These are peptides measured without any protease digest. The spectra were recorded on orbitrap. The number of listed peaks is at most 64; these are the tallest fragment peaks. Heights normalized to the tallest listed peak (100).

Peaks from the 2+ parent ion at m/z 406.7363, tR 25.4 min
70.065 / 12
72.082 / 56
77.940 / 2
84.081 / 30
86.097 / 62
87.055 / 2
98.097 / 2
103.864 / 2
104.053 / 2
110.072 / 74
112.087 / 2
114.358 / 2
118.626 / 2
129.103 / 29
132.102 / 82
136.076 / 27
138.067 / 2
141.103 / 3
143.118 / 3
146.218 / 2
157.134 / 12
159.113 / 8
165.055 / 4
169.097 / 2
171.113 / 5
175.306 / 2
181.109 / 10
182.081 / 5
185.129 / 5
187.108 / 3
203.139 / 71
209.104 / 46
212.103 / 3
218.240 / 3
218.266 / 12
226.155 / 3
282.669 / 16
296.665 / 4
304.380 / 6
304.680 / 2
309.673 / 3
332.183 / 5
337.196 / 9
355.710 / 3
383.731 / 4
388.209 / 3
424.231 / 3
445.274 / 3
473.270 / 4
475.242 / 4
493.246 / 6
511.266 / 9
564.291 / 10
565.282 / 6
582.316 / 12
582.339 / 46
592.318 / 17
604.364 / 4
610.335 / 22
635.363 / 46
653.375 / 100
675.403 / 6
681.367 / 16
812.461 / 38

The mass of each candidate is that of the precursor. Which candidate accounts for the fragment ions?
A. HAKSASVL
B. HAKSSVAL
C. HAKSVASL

B

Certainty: 99%
Peak labels: V immonium at 72.08; K-NH3 immonium at 84.08; L/I immonium at 86.10; H immonium at 110.07; y1 at 132.10; internal VA-CO at 143.12; internal SV-CO at 159.11; internal SV-H2O at 169.10; internal VA at 171.11; a2 at 181.11; y2-H2O at 185.13; internal SV at 187.11; y2 at 203.14; b2 at 209.10; b6-H2O(2+) at 296.67; b7-H2O(2+) at 332.18; b3 at 337.20; b4 at 424.23; b5-H2O at 493.25; b5 at 511.27; a6 at 582.34; b6-H2O at 592.32; y6 at 604.36; b6 at 610.34; a7 at 653.38; y7 at 675.40; b7 at 681.37; precursor at 812.46